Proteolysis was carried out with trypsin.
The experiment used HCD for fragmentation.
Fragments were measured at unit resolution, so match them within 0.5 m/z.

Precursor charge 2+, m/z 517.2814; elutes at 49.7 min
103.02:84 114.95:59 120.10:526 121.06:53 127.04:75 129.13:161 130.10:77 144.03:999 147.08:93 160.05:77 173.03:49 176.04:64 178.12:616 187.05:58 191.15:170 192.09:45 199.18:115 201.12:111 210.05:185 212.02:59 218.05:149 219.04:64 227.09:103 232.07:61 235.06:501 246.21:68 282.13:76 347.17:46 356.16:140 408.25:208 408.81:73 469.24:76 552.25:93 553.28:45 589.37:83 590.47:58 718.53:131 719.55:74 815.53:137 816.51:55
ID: FAPEELTVK [0.99]
Mods: none
Calculated monoisotopic mass: 1032.5492 Da
Precursor error: -0.9 ppm
Intensity explained: 23%
Bond coverage: 6 of 8
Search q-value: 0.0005
Observed mass: 1032.548 Da
Residues the ladder does not order: F1-A2, E5-L6
Annotated peaks:
147.08 y1 +K
246.21 y2 +V
347.17 y3 +T
589.37 y5 +EL
718.53 y6 +E
815.53 y7 +P
408.25 y7^2
129.13 y1-18
201.12 b2-18
191.15 a2
719.55 y6 iso1
816.51 y7 iso1